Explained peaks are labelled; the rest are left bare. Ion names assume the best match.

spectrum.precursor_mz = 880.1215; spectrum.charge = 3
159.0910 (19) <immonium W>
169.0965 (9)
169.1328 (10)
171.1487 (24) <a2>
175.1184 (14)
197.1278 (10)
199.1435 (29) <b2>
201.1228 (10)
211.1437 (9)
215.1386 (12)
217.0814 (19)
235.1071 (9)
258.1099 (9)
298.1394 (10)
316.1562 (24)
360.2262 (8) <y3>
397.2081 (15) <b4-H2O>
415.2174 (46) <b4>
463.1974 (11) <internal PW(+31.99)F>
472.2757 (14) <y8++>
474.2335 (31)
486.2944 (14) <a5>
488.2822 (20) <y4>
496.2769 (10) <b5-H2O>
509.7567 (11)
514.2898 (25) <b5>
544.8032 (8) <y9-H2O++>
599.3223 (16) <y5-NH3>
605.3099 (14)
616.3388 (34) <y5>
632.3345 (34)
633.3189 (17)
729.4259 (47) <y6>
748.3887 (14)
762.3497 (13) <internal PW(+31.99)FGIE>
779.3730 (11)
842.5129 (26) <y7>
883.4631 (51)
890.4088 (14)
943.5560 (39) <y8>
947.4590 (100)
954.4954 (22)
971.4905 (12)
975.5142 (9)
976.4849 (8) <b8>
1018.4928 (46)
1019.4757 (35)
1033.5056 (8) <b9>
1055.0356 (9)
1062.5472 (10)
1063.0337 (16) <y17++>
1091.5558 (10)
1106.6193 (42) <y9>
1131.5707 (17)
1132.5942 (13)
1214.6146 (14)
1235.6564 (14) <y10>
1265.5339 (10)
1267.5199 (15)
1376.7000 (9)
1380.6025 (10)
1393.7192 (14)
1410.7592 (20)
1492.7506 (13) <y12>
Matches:
1. VVSEVPW(+31.99)FGIEQEYTLLQQNVK - good
Mods: dioxidation on W7
Elemental formula: C121H184N28O38
Calculated mass: 2637.3326 Da
Share of listed intensity explained: 42%
Bonds covered: 14 of 21
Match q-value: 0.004
Neutral mass: 2637.343 Da

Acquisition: Sampled organism(s): Nicotiana benthamiana. The sample: material: leaf; treatment: biotin labelling; time: 30 min; extract: streptavidin enrichment of biotinylated proteins. Protease: trypsin. Peptides were fragmented with HCD and the spectra were recorded on Q Exactive.